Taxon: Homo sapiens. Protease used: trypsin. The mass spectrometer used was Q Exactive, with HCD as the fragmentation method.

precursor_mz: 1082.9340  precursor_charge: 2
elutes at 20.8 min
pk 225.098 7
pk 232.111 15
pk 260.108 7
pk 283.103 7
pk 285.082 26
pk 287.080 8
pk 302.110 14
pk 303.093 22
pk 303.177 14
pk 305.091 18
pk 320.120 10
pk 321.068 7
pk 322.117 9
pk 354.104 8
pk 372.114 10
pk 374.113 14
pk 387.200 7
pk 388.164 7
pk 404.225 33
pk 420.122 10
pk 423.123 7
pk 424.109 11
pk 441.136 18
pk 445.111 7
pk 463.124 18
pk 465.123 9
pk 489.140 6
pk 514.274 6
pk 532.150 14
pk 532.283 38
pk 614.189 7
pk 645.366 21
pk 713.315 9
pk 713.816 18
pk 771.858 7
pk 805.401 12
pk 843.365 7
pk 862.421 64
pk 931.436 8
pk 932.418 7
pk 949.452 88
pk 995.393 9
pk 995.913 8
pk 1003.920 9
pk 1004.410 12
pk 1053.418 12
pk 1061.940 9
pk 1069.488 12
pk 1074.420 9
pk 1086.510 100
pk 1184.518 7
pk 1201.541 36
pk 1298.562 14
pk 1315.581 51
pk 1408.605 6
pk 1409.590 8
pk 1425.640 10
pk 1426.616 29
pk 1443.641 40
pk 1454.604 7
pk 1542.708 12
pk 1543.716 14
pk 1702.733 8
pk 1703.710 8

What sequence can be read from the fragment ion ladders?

Neutral precursor mass: 2163.853 Da, from m/z 1082.9340 at charge 2+.

The y-ion series, read from the C-terminus, with a start of 19.018 (water plus a proton):
y2 303.177: +284.159 = a mass that would fit Q + R
y3 404.225: +101.048 = T
y4 532.283: +128.058 = Q
y5 645.366: +113.083 = L/I
y6 805.401: +160.035 = C(+57.02)
y7 862.421: +57.020 = G
y8 949.452: +87.031 = S
y9 1086.510: +137.058 = H
y10 1201.541: +115.031 = D
y11 1315.581: +114.040 = N
y12 1443.641: +128.060 = Q
y13 1542.708: +99.067 = V
y14 1702.733: +160.025 = C(+57.02)
From the last y ion to the intact peptide (MH+): 462.13 = residues not identified by this step

b ladder from the N-terminus, baseline proton = 1.007:
b ion 303.093: +302.086 = residues not identified by this step
b ion 463.124: +160.031 = C(+57.02)

Combined: <302.086>C(+57.02)C(+57.02)VQNDHSGC(+57.02)LQT<284.159>. These steps give only the mass of each gap. Mass does not tell L from I, so L stands for either.

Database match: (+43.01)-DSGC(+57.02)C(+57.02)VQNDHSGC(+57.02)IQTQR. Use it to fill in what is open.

The gap of 302.086 is (+43.01)-DSG, calculated 302.086.
The gap of 284.159 is QR, calculated 284.160.
Total: 2163.848 Da calculated, 2163.853 Da from the precursor.

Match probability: 85%
Ion assignments:
225.098  internal-HS
232.111  internal-C(+57.02)V-CO
260.108  internal-C(+57.02)V
285.082  b3-H2O
287.080  internal-SGC(+57.02)-H2O
303.093  b3
303.177  y2
305.091  internal-SGC(+57.02)
321.068  internal-C(+57.02)C(+57.02)
387.200  y3-NH3
388.164  internal-C(+57.02)VQ
404.225  y3
445.111  b4-H2O
463.124  b4
465.123  internal-SGC(+57.02)C(+57.02)
514.274  y4-H2O
532.283  y4
645.366  y5
713.315  y12-H2O^2
713.816  y12-NH3^2
771.858  y13^2
805.401  y6
843.365  y14-NH3^2
862.421  y7
931.436  y8-H2O
932.418  y8-NH3
949.452  y8
995.393  y17-NH3^2
1003.920  y17^2
1069.488  y9-NH3
1074.420  precursor-NH3^2
1086.510  y9
1184.518  y10-NH3
1201.541  y10
1298.562  y11-NH3
1315.581  y11
1425.640  y12-H2O
1426.616  y12-NH3
1443.641  y12
1542.708  y13
1543.716  y13 M+1
1702.733  y14